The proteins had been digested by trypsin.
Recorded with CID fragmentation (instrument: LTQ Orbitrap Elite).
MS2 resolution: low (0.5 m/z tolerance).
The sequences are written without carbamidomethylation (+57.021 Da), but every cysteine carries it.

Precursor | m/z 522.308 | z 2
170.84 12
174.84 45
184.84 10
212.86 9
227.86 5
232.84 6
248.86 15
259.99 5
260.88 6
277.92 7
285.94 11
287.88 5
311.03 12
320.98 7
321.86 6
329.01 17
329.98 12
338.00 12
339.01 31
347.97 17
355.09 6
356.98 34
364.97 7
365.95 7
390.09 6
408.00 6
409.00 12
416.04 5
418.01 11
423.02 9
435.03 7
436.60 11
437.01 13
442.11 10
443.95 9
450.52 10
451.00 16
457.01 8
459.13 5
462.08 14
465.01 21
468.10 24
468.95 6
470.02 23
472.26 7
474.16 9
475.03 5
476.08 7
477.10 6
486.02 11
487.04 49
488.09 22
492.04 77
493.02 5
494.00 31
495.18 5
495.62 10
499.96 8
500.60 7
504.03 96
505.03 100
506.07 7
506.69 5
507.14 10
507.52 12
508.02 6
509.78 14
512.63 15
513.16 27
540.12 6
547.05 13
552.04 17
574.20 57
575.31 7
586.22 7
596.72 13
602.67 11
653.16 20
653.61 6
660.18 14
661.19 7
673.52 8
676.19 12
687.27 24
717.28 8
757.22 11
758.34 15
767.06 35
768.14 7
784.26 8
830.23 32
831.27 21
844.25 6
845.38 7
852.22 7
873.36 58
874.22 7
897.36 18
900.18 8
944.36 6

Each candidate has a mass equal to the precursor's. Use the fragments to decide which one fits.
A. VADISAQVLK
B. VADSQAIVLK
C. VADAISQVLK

Result: C, VADAISQVLK.

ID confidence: near certain, 99%
Peaks accounted for: 170.84: b2; 259.99: y2; 285.94: b3; 329.01: a4; 339.01: b4-H2O; 356.98: b4; 442.11: a5; 470.02: b5; 487.04: y4; 488.09: y4 13C; 513.16: prec-H2O^2; 574.20: y5; 575.31: y5 13C; 687.27: y6; 758.34: y7; 784.26: b8; 873.36: y8; 874.22: y8 13C; 897.36: b9; 944.36: y9